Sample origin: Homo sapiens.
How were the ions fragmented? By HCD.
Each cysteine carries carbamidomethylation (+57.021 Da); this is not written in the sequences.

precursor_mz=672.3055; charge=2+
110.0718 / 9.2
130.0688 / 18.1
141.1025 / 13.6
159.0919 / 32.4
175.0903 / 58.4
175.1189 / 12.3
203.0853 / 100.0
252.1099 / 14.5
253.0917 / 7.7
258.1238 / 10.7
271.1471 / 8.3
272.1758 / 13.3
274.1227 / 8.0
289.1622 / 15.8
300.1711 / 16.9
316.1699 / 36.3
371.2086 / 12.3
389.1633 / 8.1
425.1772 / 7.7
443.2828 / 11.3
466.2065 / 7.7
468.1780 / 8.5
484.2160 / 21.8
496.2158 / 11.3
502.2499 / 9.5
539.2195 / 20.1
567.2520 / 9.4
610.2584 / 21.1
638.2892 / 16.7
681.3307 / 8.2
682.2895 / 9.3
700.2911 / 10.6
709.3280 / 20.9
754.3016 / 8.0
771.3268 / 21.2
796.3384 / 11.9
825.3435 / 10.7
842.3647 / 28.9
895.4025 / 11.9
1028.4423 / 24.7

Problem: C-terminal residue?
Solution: Residue: aspartate (D).

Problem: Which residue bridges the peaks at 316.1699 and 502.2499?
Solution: Subtraction gives 186.0800, which matches the residue mass of tryptophan (W) (186.0793).

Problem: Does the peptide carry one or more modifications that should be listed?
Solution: No, none.

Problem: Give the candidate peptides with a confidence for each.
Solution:
* MAIWAATDHNVD (confidence 99%)

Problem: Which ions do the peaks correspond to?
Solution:
H immonium	110.0718
W immonium	159.0919
a2	175.0903
b2	203.0853
int. HN	252.1099
int. DH	253.0917
int. WA	258.1238
int. IW-CO	272.1758
int. IW	300.1711
b3	316.1699
int. AIW	371.2086
int. ATDH	425.1772
y4-H2O	466.2065
y4	484.2160
b4	502.2499
y6	700.2911
y7-NH3	754.3016
y7	771.3268
y8-NH3	825.3435
y8	842.3647
y9	1028.4423

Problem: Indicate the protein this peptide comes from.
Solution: Procollagen galactosyltransferase 2 (COLGALT2, Q8IYK4), residues 85 to 96.

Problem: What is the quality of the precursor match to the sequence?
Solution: By calculation the m/z is 672.3061, which means an error of -0.8 ppm.

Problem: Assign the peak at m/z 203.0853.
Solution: The peak at m/z 203.0853 comes from b2, that is, the first 2 residues (MA), charge 1+.